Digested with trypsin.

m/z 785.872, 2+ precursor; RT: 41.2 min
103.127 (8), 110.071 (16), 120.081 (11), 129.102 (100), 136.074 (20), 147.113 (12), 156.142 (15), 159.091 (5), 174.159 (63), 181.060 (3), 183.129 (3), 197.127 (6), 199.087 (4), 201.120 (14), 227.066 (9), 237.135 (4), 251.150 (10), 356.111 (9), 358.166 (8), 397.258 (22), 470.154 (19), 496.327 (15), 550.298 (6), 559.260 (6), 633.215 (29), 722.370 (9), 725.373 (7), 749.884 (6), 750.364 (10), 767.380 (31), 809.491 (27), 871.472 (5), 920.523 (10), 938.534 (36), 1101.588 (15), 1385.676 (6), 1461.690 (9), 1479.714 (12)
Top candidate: (pyro)-QDENYEEAIVHLK (confidence 0.99)
Elemental formula: C69H103N17O25
Explained intensity: 56%
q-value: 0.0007
Residues the ladder does not order: Q1-D2, E7-I9, H11-L12
Labelled peaks:
m/z 110.07: imm H
m/z 129.10: y1-18
m/z 136.07: imm Y
m/z 147.11: y1
m/z 227.07: b2
m/z 356.11: b3
m/z 397.26: y3
m/z 470.15: b4
m/z 496.33: y4
m/z 633.22: b5
m/z 809.49: y7
m/z 920.52: y8-18
m/z 938.53: y8
m/z 1101.59: y9